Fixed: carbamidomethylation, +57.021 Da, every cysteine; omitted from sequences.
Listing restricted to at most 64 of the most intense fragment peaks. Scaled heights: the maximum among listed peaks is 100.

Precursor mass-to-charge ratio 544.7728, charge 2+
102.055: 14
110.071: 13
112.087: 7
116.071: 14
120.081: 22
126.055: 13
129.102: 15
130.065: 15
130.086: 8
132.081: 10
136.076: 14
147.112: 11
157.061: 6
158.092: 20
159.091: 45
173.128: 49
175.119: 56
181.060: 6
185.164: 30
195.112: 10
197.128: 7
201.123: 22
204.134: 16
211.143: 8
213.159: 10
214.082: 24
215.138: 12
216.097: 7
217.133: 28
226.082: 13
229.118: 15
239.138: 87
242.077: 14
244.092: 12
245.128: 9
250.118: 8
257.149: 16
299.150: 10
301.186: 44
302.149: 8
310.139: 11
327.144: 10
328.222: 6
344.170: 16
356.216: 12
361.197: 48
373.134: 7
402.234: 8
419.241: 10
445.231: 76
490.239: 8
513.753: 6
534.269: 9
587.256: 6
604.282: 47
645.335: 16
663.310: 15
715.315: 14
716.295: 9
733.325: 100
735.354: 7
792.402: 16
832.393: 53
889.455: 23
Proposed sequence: [Acetyl]-TLVENEWR
Assignment confidence: near certain
Runners-up: n/a
Chemical formula: C48H73N13O16
Mass error: +1.1 ppm
Matched intensity: 54%
Backbone bonds with an ion: 6 of 7
Peak assignments:
175.12,y1
361.20,y2
490.24,y3
604.28,y4
733.33,y5
832.39,y6
257.15,b2
356.22,b3
158.09,y1-NH3
344.17,y2-NH3
587.26,y4-NH3
715.32,y5-H2O
716.30,y5-NH3
239.14,b2-H2O
116.07,a1
328.22,a3
185.16,internal LV-CO
201.12,internal VE-CO
213.16,internal LV
216.10,internal EN-CO
226.08,internal EN-H2O
229.12,internal VE
244.09,internal EN
373.13,internal ENE
102.06,immonium E
112.09,immonium R-NH3
159.09,immonium W

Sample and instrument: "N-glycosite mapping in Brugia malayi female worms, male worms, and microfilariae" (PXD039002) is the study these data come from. Sample from Brugia malayi. Sample details: material: microfilariae; time: microfilariae; treatment: PNGase F deglycosylation in 18O water; extract: total tryptic peptides (no enrichment). Cleaved with trypsin. Setup: Q Exactive, HCD.